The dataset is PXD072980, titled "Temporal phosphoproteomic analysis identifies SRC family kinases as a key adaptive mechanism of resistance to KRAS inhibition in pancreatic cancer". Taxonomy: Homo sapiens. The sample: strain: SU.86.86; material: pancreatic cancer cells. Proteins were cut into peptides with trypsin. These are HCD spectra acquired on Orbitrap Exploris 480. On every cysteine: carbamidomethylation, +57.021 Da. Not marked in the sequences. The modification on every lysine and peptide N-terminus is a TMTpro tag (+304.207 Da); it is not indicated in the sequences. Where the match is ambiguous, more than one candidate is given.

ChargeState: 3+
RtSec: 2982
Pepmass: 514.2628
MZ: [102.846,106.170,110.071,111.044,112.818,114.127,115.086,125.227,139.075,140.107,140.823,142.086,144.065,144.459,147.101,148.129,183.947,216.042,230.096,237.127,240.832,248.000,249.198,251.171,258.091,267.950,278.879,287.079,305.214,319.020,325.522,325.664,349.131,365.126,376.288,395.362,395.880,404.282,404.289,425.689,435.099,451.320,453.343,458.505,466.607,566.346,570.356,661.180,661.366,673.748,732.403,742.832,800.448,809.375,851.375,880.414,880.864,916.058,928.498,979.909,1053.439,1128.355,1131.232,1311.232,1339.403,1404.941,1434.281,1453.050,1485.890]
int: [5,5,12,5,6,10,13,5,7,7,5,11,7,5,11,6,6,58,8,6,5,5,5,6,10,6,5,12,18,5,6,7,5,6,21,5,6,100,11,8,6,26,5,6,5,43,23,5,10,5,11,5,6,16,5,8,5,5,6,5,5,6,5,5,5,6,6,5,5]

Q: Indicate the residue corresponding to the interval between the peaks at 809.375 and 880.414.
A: The two peaks differ by 71.039; this matches alanine (A), residue mass 71.037.

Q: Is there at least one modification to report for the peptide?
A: Yes. Modification list: phosphorylation on Y5.

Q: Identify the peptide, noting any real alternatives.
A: VPCAY(+79.97)DK
Confidence: 99%

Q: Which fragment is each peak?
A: 216.04 = imm(Y(ph)) | 305.21 = intact tag | 376.29 = a(1) | 404.28 = b(1) | 451.32 = y(1) | 566.35 = y(2) | 661.37 = b(3) | 732.40 = b(4) | 809.38 = y(3) | 880.41 = y(4)

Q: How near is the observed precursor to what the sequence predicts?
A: The m/z calculates to 514.2624, so the error is +0.8 ppm.